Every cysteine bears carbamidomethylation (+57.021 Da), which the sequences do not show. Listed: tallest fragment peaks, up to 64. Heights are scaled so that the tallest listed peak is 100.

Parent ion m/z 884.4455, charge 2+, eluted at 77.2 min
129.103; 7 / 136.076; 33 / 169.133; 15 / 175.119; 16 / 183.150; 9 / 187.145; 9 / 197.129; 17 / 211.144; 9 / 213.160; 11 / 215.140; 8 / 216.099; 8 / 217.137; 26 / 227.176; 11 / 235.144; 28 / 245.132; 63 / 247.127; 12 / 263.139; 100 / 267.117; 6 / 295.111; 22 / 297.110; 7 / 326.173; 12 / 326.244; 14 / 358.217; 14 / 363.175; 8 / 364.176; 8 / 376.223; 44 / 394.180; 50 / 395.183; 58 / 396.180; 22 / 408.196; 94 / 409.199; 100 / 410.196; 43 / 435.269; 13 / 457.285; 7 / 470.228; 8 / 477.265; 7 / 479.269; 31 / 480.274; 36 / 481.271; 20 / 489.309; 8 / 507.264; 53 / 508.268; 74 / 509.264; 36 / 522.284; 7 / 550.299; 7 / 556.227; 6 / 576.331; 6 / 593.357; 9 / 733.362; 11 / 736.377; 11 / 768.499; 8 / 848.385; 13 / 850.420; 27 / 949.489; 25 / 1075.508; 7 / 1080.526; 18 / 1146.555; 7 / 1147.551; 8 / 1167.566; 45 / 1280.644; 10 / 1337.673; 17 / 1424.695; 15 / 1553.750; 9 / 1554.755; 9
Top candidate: LTESGLSMVNWDLFR
Posterior probability: 99%
Modified residues: none
Calculated mass: 1766.8662 Da
Mass error: +5.8 ppm
Cleavages seen: 12 of 14
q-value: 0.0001
Order taken from the database: L1-T2, L13-F14
Annotated peaks: y1+ = 175.119, y3+ = 435.269, y4+ = 550.299, y5+ = 736.377, y6+ = 850.420, y7+ = 949.489, y8+ = 1080.526, y9+ = 1167.566, y10+ = 1280.644, y11+ = 1337.673, y12+ = 1424.695, y13+ = 1553.750, b2+ = 215.140, b2-H2O+ = 197.129, b3-H2O+ = 326.173, b5-H2O+ = 470.228, a2+ = 187.145, y13+ isotope = 1554.755

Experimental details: The proteins were cleaved with trypsin. The technique used to fragment the peptides was HCD.